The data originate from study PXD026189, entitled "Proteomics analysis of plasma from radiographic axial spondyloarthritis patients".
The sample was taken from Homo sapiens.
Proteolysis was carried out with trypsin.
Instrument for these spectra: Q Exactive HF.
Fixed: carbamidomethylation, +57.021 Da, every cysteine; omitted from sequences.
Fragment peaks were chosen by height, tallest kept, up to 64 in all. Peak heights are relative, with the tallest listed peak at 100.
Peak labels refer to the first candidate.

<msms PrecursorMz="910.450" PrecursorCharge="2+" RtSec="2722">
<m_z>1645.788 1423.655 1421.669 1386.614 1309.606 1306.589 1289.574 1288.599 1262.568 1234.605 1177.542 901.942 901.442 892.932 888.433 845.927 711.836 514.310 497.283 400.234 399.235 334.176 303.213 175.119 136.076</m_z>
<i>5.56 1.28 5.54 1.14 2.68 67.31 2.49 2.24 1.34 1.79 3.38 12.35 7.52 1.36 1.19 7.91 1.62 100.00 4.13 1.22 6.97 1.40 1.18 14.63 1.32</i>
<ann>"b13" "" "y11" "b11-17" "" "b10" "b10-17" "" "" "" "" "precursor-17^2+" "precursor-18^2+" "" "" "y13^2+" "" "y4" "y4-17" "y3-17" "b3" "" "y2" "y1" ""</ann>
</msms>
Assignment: ELRPWCFTTDPNKR (0.90)
Elemental formula: C80H122N24O23S; Theoretical neutral mass: 1818.8835 Da; Intensity explained: 92%; Bond coverage: 5 of 13; Protein: Plasminogen (PLG, P00747); Protein positions: 240-253; Organism: Homo sapiens; Measured neutral mass: 1818.885 Da; Order not fixed by the main ion series: L2-R3, P4-D10, P11-N12